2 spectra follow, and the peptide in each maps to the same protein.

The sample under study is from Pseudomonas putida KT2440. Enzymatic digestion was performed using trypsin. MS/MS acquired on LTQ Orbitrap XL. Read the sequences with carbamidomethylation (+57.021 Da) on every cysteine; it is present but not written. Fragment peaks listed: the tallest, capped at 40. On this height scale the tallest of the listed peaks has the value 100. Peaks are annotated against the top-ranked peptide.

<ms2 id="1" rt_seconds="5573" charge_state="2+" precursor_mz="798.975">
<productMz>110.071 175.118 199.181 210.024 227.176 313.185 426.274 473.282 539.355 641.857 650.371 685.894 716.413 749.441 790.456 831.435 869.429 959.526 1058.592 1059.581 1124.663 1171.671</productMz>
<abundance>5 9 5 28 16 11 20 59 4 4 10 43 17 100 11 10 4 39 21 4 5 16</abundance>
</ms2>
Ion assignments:
175.118,y1 +R
473.282,y4 +IGQ
716.413,y6 +KD
831.435,y7 +D
959.526,y8 +K
1058.592,y9 +V
1171.671,y10 +L
650.371,y11++ +Q
685.894,y12++ +A
227.176,b2 +IL
426.274,b4 +AQ
539.355,b5 +L
1124.663,b10
641.857,y11-NH3++
199.181,a2
790.456,precursor-NH3++
313.185,internal LAQ
Interpretation: ILAQLVKDKDIGQR
P(correct): 99%
Lower-ranked matches: none close

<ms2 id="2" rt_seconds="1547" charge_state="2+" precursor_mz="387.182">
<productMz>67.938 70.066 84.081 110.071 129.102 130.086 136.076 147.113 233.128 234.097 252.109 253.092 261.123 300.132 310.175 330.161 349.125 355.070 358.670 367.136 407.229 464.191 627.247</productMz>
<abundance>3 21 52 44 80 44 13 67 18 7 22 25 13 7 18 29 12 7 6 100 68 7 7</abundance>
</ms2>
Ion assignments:
147.113,y1 +K
310.175,y2 +Y
407.229,y3 +P
330.161,y5++ +HD
358.670,y6++ +G
252.109,b3 +GGH
367.136,b4 +D
464.191,b5 +P
627.247,b6 +Y
129.102,y1-H2O
130.086,y1-NH3
234.097,b3-H2O
349.125,b4-H2O
233.128,internal PY-CO
253.092,internal HD
261.123,internal PY
70.066,immonium P
84.081,immonium K-NH3
110.071,immonium H
136.076,immonium Y
Interpretation: GGHDPYK
P(correct): 99%
Lower-ranked matches: none close

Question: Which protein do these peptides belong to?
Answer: Pyruvate dehydrogenase E1 component (aceE, Q88QZ5).

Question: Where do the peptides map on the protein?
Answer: GGHDPYK (356-362), ILAQLVKDKDIGQR (494-507).

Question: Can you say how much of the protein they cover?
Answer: 21 of 881 residues; coverage 2%.